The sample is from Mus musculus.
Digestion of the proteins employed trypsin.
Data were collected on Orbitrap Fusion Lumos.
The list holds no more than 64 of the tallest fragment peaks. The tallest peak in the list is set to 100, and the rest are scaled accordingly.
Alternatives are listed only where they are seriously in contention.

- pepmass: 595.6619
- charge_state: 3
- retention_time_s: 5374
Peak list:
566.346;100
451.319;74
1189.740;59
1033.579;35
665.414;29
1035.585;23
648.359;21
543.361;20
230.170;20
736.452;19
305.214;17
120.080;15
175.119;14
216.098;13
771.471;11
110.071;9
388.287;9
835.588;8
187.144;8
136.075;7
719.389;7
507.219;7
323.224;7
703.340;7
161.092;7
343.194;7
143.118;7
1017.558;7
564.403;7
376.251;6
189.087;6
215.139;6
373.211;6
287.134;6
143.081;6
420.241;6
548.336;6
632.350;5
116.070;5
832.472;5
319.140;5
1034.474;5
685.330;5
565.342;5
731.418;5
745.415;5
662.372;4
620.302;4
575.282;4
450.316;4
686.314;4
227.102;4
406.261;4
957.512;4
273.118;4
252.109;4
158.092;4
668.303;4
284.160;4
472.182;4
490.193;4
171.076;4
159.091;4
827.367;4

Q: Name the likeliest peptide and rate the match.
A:
1) STGNFLTLSQAVDK(tmtpro), probability 99%

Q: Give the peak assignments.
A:
mz,ion
451.32,y1
566.35,y2
665.41,y3
736.45,y4
189.09,b2
507.22,b5
620.30,b6
548.34,y2-H2O
171.08,b2-H2O
490.19,b5-NH3
703.34,b7-H2O
161.09,a2
273.12,int. TGN
287.13,int. SQA
319.14,int. GNF
120.08,Imm-F
305.21,cleaved tag

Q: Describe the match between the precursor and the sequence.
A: That is an error of -0.1 ppm, since the calculated m/z is 595.6620.

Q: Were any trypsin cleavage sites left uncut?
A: The peptide contains none.

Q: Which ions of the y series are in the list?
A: y1, y2, y3 and y4.